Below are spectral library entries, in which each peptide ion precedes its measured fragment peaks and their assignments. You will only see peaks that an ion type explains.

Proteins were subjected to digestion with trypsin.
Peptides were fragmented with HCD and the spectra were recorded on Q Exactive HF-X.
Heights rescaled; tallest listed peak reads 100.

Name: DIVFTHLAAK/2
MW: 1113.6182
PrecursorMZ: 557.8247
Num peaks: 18
110.073 9 imm(H)
120.083 24 imm(F)
129.104 9 y1-H2O
130.088 5 y1-NH3
147.115 9 y1
185.167 9 int(IV-CO)
201.126 100 a2
213.162 19 int(IV)
218.153 6 y2
229.121 58 b2
328.192 12 b3
394.232 8 y7^2
402.278 6 y4
443.767 17 y8^2
539.340 10 y5
640.387 25 y6
787.456 43 y7
886.526 30 y8
Est. probability: 0.99

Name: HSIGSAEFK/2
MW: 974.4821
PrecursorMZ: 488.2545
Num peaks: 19
102.057 13 imm(E)
110.073 100 imm(H)
120.083 49 imm(F)
129.104 69 y1-H2O
130.088 34 y1-NH3
147.115 59 y1
183.116 7 int(SI-H2O)
197.106 8 a2
201.090 8 int(AE)
201.125 11 int(SI)
225.101 33 b2
276.175 9 y2-H2O
294.185 74 y2
405.218 7 y3-H2O
479.252 34 parent-H2O^2
638.322 12 y6
664.318 11 b7-H2O
751.408 18 y7
838.440 28 y8
Est. probability: 0.99

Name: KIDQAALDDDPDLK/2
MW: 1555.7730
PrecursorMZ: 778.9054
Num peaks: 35
101.109 5 a1
129.104 65 y1-H2O
130.088 9 y1-NH3
147.115 26 y1
213.090 13 int(DP)
242.189 11 b2
244.096 4 int(DQ)
260.200 57 y2
315.134 6 int(DQA)
326.175 8 int(PDL)
357.219 14 b3
386.171 5 int(DQAA)
454.275 4 y4-H2O
468.251 5 b4-NH3
472.283 100 y4
528.323 4 a5
539.294 4 b5-NH3
556.318 8 b5
587.311 12 y5
627.354 10 b6
702.340 8 y6
740.439 10 b7
770.395 6 parent-NH3^2
817.366 9 y7
855.472 7 b8
930.456 10 y8
970.497 8 b9
1001.491 15 y9
1072.526 13 y10
1085.524 42 b10
1183.560 4 y11-NH3
1200.586 4 y11
1297.607 16 b12
1315.618 17 y12
1428.705 5 y13
Est. probability: 0.99